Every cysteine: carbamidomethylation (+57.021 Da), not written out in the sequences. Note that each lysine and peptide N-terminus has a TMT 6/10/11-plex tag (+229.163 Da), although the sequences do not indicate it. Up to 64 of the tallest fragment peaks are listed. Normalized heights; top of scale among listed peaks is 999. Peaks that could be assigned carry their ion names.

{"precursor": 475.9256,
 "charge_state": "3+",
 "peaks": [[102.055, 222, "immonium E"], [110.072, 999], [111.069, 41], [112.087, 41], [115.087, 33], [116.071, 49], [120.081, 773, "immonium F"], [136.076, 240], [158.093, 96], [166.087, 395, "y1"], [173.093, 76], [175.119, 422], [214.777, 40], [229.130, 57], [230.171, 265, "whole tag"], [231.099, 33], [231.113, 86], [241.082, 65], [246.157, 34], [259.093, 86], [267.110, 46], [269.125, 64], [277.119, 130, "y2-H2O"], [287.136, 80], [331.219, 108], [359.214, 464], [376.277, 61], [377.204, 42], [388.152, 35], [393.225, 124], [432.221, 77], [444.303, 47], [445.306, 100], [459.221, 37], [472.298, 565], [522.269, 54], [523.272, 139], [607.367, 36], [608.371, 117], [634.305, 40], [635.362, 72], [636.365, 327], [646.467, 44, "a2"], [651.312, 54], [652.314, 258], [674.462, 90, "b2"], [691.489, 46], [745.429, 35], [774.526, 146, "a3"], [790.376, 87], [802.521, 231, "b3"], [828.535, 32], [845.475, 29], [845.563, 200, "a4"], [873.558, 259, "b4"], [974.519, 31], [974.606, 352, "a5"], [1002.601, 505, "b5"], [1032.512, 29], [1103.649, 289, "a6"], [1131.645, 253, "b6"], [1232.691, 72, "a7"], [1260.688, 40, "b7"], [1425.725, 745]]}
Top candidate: SKQAEEEF (secure)
Chemical formula: C57[13C]8H102N12[15N]2O21; Theoretical neutral mass: 1424.7553 Da; Intensity explained: 40%; Backbone bonds with an ion: 6 of 7; From protein: Threonine--tRNA ligase 1, cytoplasmic (TARS1, P26639); Protein positions: 716-723; Order not shown by the fragments: S1-K2

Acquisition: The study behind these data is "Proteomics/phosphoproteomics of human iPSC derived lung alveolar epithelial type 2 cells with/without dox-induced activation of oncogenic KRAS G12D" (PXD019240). The sample was taken from Homo sapiens. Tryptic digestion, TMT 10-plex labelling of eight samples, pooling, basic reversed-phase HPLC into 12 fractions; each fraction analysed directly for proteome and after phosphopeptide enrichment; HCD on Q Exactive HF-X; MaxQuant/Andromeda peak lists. Sample conditions: strain: iPSC line with NKX2-1 GFP and SFTPC tdTomato reporters; material: iPSC-derived alveolar epithelial type 2 cells; genotype: doxycycline-inducible KRAS G12D in AAVS1; extract: whole proteome; tmt mix: doxycycline vs vehicle. The proteins were cleaved with trypsin. The data come from Q Exactive HF-X. Note that fragments of known charge are reported as if singly charged.